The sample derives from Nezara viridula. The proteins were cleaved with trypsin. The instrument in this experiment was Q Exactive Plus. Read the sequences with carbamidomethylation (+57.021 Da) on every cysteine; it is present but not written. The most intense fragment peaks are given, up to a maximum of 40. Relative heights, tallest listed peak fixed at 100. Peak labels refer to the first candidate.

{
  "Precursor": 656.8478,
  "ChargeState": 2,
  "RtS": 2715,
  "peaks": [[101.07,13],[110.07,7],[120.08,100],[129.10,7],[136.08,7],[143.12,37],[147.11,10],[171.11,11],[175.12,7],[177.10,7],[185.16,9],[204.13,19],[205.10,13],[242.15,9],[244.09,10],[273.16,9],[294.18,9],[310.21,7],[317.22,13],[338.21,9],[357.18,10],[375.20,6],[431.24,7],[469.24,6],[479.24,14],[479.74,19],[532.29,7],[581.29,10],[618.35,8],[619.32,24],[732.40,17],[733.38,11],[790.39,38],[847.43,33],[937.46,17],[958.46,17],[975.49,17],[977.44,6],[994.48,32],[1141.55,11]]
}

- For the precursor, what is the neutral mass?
  1311.681 Da [(m/z − 1.00728) × 2].

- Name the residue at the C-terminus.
  Lysine, symbol K.

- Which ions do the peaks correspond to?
  147.11 y(1)+, 294.18 y(2)+, 431.24 y(3)+, 532.29 y(4)+, 619.32 y(5)+, 732.40 y(6)+, 847.43 y(7)+, 975.49 y(8)+, 338.21 b(3)+, 581.29 b(5)+, 129.10 y(1)-H2O+, 958.46 y(8)-NH3+, 479.24 y(8)-H2O++, 479.74 y(8)-NH3++, 310.21 a(3)+, 242.15 int. IQ, 244.09 int. QD, 357.18 int. IQD, 101.07 imm(Q), 110.07 imm(H), 120.08 imm(F)

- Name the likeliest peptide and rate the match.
  [Gln->pyro-Glu]-QLIQDLSTHFK (firm, 99%)

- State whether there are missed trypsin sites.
  No site was missed.

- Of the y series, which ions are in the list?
  y1, y2, y3, y4, y5, y6, y7 and y8.

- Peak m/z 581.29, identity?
  That peak, m/z 581.29, is b(5)+: the first 5 residues (QLIQD), charge 1+.